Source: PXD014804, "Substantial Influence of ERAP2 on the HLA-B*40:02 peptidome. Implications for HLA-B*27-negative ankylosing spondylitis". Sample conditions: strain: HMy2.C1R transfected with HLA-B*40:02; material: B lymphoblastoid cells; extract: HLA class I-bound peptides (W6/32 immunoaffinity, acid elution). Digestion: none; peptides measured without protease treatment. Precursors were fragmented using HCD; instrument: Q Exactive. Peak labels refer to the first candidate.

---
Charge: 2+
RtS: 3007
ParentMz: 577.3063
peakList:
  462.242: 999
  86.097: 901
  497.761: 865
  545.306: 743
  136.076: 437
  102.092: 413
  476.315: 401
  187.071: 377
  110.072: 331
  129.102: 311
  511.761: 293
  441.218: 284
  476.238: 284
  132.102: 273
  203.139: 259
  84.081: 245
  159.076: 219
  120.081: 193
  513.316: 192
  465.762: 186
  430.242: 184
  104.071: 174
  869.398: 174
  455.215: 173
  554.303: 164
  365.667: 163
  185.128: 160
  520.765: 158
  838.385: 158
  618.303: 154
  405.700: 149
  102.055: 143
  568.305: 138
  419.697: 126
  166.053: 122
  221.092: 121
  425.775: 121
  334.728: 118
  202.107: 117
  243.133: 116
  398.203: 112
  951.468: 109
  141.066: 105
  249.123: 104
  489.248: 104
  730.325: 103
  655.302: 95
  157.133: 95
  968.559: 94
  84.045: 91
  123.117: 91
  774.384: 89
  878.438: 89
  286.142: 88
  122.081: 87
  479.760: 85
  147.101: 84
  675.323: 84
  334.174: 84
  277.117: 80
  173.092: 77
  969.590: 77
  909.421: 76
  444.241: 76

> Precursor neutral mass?
The expression (m/z − 1.00728) × 2 evaluates to 1152.598 Da.

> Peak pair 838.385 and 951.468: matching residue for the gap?
The difference is 113.083, which corresponds to leucine or isoleucine (L/I), residue mass 113.084.

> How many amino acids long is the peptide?
10 residues.

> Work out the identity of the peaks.
132.102 -> y1 +L, 203.139 -> y2 +A, 618.303 -> b5, 675.323 -> b6 +G, 838.385 -> b7 +Y, 419.697 -> b7^2, 951.468 -> b8 +L, 476.238 -> b8^2, 511.761 -> b9^2 +A, 185.128 -> y2-18, 554.303 -> b5-64, 774.384 -> b7-64, 545.306 -> precursor-64^2, 568.305 -> precursor-18^2, 334.174 -> int(GYL), 84.045 -> imm E-18, 84.081 -> imm K-17, 86.097 -> imm L/I, 102.055 -> imm E, 136.076 -> imm Y

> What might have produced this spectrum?
REM[Oxidation]GKGYLAL
Estimated confidence: 99%

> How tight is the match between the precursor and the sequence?
The calculated m/z equals 577.3053; accordingly, the error equals +1.7 ppm.

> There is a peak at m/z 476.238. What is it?
m/z 476.238 = b8^2; the first 8 residues (REMGKGYL), charge 2+.

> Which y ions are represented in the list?
y1 and y2.